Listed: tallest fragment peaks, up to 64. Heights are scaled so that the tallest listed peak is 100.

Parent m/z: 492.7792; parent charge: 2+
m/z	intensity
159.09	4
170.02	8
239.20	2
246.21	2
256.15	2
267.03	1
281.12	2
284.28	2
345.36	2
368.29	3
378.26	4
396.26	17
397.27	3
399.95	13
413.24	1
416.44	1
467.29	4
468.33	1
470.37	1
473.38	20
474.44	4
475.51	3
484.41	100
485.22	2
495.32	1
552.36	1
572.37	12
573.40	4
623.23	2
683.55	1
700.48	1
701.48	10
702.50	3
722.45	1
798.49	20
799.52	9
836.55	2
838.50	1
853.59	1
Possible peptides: {"WPEVGAVVK": "very high, 99%"}
Modified residues: none; Error: -0.2 ppm; Intensity explained: 45%; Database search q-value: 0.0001; Observed mass: 983.544 Da; Order taken from the database: G5-V7
Annotation: y2 = 246.21, a2 = 256.15, b2 = 284.28, b3-NH3 = 396.26, b3-NH3 isotope = 397.27, y8++ = 399.95, y5 = 473.38, y5 isotope = 474.44, y6 = 572.37, y6 isotope = 573.40, y7 = 701.48, y7 isotope = 702.50, y8 = 798.49, y8 isotope = 799.52, b8 = 838.50

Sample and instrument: Organisms in this study: Bathymodiolus thermophilus and Bathymodiolus azoricus. Conditions of this sample: material: gill tissue. Digestion enzyme: trypsin. MS2 resolution: low (0.5 m/z tolerance).